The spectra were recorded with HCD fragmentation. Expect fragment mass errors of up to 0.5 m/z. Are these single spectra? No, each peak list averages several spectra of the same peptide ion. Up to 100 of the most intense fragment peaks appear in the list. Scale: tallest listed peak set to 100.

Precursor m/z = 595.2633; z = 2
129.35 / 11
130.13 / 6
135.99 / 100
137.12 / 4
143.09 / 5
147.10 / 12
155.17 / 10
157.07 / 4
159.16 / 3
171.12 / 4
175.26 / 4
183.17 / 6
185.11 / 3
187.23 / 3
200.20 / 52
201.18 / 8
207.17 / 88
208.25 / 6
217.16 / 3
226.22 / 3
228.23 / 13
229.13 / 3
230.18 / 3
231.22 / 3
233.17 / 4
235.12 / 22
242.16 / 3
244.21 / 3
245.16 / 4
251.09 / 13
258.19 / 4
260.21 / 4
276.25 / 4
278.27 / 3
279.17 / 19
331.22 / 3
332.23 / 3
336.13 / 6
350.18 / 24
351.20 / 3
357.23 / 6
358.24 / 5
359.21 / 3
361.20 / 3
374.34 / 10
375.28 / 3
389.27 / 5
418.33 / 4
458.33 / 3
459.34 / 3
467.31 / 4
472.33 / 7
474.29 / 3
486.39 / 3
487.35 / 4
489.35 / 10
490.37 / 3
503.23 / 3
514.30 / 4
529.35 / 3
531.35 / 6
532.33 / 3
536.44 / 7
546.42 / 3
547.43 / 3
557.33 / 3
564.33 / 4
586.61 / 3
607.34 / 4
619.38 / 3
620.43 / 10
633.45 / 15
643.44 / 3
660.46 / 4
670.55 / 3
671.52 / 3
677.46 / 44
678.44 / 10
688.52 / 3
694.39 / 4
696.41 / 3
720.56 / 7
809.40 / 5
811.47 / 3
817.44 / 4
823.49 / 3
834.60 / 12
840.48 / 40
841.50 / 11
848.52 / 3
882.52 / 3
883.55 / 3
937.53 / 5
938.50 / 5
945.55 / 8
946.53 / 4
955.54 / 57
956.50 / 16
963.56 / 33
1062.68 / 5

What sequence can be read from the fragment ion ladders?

The precursor has m/z 595.2633 and charge 2+, which gives a neutral mass of 1188.512 Da.

In the y series, reading runs from the C-terminus and begins at water plus a proton (19.018):
y1 147.10: +128.08 = K/Q
y2 260.21: +113.11 = L/I
y3 374.34: +114.13 = N
y4 489.35: +115.01 = D
y5 620.43: +131.08 = M
y6 677.46: +57.03 = G
y7 840.48: +163.02 = Y
y8 955.54: +115.06 = D
Subtract the last y ion from the whole peptide (MH+): 233.98 = an unread stretch

We read the b series from the N-terminus, starting from a proton (1.007):
b 235.12: +234.11 = an unread stretch
b 350.18: +115.06 = D

From these steps alone: [234.11 Da]DYGMDNL(K/Q). Each L may be isoleucine.

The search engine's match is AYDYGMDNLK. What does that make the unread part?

Gap 234.11 -> AY (234.100)
The whole peptide comes to 1188.512 Da, against 1188.512 measured.

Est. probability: 99%
Marked peaks: imm. Y = 135.99 | y1 = 147.10 | a2 = 207.17 | b2-18 = 217.16 | b2 = 235.12 | y2 = 260.21 | b3-18 = 332.23 | b3 = 350.18 | b3 M+1 = 351.20 | y3 = 374.34 | y3 M+1 = 375.28 | y4-17 = 472.33 | y4 = 489.35 | y4 M+1 = 490.37 | y5 = 620.43 | y6 = 677.46 | y6 M+1 = 678.44 | y7-17 = 823.49 | y7 = 840.48 | y7 M+1 = 841.50 | y8-18 = 937.53 | y8 = 955.54 | y8 M+1 = 956.50